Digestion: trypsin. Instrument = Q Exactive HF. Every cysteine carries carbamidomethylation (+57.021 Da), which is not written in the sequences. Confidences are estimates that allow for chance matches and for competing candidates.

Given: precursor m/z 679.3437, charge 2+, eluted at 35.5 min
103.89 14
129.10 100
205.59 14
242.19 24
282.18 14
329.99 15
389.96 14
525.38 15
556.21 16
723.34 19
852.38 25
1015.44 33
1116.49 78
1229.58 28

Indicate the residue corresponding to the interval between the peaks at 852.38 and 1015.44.
Observed 163.06, residue mass 163.06, matched to tyrosine (Y).

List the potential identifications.
1. KLTYEEYQQR | very high

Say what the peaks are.
242.19 -> b2, 723.34 -> y5, 852.38 -> y6, 1015.44 -> y7, 1116.49 -> y8, 1229.58 -> y9

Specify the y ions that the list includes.
y5, y6, y7, y8 and y9.

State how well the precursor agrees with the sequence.
The mass error is +4.0 ppm, as the calculated m/z is 679.3410.

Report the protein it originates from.
Cardiolipin synthase (BATR1942_16250, A0ABN3ZFX8), residues 455 to 464.

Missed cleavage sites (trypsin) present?
Number missed: 1, directly after K1.